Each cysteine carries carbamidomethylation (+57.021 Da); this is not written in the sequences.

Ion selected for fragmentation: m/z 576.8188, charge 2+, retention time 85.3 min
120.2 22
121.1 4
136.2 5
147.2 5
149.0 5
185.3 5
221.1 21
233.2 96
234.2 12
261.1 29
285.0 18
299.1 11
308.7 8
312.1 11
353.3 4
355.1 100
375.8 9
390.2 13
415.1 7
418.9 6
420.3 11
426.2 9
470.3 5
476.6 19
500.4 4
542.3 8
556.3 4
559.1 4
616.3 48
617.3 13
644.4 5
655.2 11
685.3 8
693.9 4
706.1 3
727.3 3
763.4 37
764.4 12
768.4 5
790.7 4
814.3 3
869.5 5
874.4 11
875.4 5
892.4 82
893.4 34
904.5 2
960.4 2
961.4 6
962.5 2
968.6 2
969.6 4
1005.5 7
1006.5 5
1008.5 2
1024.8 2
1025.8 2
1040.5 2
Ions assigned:
ion	m/z
y1+	147.2
a2+	233.2
b2+	261.1
y6++	308.7
b3+	390.2
y4+	420.3
y6+	616.3
y6+ isotope	617.3
y7+	763.4
y7+ isotope	764.4
y8-H2O+	874.4
y8+	892.4
y8+ isotope	893.4
y9+	1005.5
b9+	1006.5
Interpretation: FIEFPVSSVK, probability 0.99
Error: +0.3 ppm; Explained intensity: 52%; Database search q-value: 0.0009; Organism: Danio rerio; Precursor neutral mass: 1151.623 Da; Residues the ladder does not order: P5-V6, S7-V9

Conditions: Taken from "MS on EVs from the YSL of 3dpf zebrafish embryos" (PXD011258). Source organism: Danio rerio. Protein digestion was performed with trypsin. Run on LTQ Orbitrap, fragmented with HCD. The fragment scans are low resolution (about ±0.5 m/z).